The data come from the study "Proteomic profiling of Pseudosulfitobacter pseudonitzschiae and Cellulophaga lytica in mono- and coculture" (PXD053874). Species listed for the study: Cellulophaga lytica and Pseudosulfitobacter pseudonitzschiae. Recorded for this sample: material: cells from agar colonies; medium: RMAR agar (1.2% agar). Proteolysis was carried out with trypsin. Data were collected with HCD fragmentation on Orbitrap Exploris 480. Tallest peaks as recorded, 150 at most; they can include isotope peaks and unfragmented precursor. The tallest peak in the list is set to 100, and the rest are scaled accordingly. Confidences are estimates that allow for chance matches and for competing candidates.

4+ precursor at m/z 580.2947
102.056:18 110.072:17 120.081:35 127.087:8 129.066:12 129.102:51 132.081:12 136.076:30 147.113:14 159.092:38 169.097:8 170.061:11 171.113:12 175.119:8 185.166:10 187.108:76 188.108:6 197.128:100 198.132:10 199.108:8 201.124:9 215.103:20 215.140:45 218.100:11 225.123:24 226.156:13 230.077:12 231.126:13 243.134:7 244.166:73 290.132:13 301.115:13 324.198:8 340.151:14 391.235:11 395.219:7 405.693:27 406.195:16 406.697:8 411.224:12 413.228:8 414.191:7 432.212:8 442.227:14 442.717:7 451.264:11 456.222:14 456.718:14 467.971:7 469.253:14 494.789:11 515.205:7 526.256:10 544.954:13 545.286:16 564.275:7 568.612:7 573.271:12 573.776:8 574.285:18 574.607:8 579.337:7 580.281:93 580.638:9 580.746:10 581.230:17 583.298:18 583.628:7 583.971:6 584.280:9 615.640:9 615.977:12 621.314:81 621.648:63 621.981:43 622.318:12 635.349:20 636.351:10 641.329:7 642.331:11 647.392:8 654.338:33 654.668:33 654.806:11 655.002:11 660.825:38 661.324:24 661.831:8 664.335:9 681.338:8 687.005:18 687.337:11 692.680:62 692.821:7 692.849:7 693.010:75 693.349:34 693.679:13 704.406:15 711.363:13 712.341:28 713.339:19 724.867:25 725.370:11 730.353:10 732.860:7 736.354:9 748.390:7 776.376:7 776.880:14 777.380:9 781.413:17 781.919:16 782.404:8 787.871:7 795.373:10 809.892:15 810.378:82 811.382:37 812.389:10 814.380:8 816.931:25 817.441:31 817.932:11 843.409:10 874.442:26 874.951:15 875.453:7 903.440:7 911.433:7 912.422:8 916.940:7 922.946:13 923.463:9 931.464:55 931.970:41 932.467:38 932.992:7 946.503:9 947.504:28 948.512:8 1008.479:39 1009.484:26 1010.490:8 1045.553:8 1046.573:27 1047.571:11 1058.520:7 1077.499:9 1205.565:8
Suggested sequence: ELDVNDALKGYRDQFYFPK - 0.99
Molecular formula: C107H156N26O32
Calculated monoisotopic mass: 2317.1379 Da
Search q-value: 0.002
Protein match: Kynureninase (kynU, F0RAN9)
Protein positions: 12-30
Precursor neutral mass: 2317.150 Da
Stretches of unproven order: E1-L2, G10-Y16
Fragment ions: y1 +K at 147.113, y2 +P at 244.166, y3 +F at 391.235, y10++ at 660.825, y11++ +K at 724.867, y12++ +L at 781.413, y13++ +A at 816.931, y13+++ at 544.954, y14++ +D at 874.442, y14+++ at 583.298, y15++ +N at 931.464, y15+++ at 621.314, y16+++ +V at 654.338, y17+++ +D at 692.680, b2 +EL at 243.134, y1-H2O at 129.102, y2-H2O at 226.156, y15-NH3++ at 922.946, b2-H2O at 225.123, b3-H2O at 340.151, a1 at 102.056, a2 at 215.140, internal NDA at 301.115, internal LDVN at 442.227, F immonium at 120.081, Y immonium at 136.076, y13+++ 13C at 545.286, y14+++ 13C at 583.628, y15+++ 13C at 621.648, y15+++ 13C2 at 621.981, y15+++ 13C3 at 622.318, y16+++ 13C at 654.668, y16+++ 13C2 at 655.002, y10++ 13C at 661.324, y10++ 13C2 at 661.831, y17+++ 13C at 693.010, y17+++ 13C2 at 693.349, y17+++ 13C3 at 693.679, y11++ 13C at 725.370, y12++ 13C at 781.919, y14++ 13C at 874.951, y14++ 13C2 at 875.453, y15++ 13C at 931.970, y15++ 13C2 at 932.467
Apparently also in the isolation window: WMFKHPTPEDFFR/3 at m/z 579.95, with y1 at 175.119, y3 at 469.253, y4 at 584.280, b5 at 730.353, y6 at 810.378, y7 at 911.433, y8 at 1008.479